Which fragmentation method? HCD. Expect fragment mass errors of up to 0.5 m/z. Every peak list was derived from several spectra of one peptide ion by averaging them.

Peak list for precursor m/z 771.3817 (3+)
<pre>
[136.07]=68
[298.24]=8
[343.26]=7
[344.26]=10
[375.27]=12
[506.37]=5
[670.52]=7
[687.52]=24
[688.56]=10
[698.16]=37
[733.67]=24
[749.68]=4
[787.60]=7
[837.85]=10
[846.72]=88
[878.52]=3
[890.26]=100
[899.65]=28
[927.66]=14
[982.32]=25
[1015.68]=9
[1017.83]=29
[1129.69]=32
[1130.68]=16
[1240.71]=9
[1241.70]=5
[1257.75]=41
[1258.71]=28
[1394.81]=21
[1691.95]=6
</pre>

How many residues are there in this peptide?
Residue count: 20.

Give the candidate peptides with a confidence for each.
YDAAISPEAHQDDLVNVIWR
Confidence: secure

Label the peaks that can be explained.
mz,ion
687.52,y5
899.65,y7
1129.69,y9
1257.75,y10
1394.81,y11
698.16,y11++
733.67,y12++
1691.95,y14
846.72,y14++
890.26,y15++
982.32,y17++
1017.83,y18++
343.26,y2-H2O
670.52,y5-NH3
1240.71,y10-NH3
506.37,a5
344.26,y2-NH3 or y5++
837.85,y14-H2O++ or y14-NH3++
136.07,immonium Y
688.56,y5 M+1
1130.68,y9 M+1
1241.70,y10-NH3 M+1
1258.71,y10 M+1

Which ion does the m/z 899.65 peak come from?
Identity of m/z 899.65: y7 - the last 7 residues (LVNVIWR), charge 1+.

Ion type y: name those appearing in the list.
y5, y7, y9, y10, y11, y12, y14, y15, y17 and y18.

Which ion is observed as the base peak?
Ion: y15++. m/z: 890.26. Corresponds to the last 15 residues (SPEAHQDDLVNVIWR), charge 2+.